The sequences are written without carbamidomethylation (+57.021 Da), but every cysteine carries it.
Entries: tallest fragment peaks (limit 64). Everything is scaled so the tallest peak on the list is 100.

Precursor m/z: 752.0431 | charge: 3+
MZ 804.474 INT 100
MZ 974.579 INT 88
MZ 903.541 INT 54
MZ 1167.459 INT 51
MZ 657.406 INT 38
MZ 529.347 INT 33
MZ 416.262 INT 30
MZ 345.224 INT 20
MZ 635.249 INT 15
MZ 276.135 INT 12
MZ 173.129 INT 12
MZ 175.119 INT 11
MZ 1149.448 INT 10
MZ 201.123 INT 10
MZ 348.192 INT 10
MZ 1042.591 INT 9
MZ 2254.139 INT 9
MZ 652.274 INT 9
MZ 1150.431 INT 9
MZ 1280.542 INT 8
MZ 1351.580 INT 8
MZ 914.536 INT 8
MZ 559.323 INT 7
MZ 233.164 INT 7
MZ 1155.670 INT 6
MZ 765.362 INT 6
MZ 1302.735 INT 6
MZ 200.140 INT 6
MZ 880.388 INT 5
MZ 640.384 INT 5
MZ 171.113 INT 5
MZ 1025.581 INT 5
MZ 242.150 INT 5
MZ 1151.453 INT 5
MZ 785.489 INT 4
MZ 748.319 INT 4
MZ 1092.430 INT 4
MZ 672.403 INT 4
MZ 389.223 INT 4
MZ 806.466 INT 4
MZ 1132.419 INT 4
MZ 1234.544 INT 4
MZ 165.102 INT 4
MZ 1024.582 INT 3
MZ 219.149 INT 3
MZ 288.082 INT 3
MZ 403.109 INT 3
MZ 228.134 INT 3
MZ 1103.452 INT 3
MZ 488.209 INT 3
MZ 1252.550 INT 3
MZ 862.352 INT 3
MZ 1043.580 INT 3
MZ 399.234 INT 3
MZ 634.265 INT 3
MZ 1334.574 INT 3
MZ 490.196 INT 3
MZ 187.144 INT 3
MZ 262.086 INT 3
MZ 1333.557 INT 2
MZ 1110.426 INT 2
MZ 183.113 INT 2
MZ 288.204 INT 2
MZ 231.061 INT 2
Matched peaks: y1 +R at 175.119 | y2 +L at 288.204 | y3 +G at 345.224 | y4 +A at 416.262 | y5 +L at 529.347 | y6 +Q at 657.406 | y7 +F at 804.474 | y8 +V at 903.541 | y9 +A at 974.579 | b2 +QV at 228.134 | b5 +YNM[Oxidation] at 652.274 | b6 +L at 765.362 | b7 +D at 880.388 | b10 +DDG at 1167.459 | b11 +I at 1280.542 | b12 +A at 1351.580 | y4-NH3 at 399.234 | y6-NH3 at 640.384 | b4-NH3 at 488.209 | b5-H2O at 634.265 | b5-NH3 at 635.249 | b9-H2O at 1092.430 | b10-H2O at 1149.448 | b10-NH3 at 1150.431 | a2 at 200.140 | a11 at 1252.550 | internal GI at 171.113 | internal DD at 231.061 | internal QL at 242.150 | internal NM[Oxidation] at 262.086 | internal FQ at 276.135 | internal DDG at 288.082 | internal DDDG at 403.109 | internal NM[Oxidation]LD at 490.196
Interpretation: QVYNM[Oxidation]LDDDGIAVFQLAGLR 99%
Molecular formula: C99H156N26O32S; Theoretical neutral mass: 2253.1100 Da; Mass error: -1.1 ppm; Matched intensity: 78%; Bond coverage: 14 of 19; Protein match: sphingolipid C(9)-methyltransferase (SMACR_02133, A0A8S8ZW78); Taxon: Sordaria macrospora

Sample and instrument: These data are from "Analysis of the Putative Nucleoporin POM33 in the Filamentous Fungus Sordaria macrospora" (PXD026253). The sample was taken from Sordaria macrospora. Experimental condition: material: mycelium; medium: biomalt maize medium (BMM), liquid; time: 3 days growth; extract: anti-TagRFP-T pulldown, in-gel tryptic digest. The peptides come from proteins digested with trypsin. Tandem mass spectra were obtained on Q Exactive HF. The software merged each recognised isotope cluster into one peak at charge 1.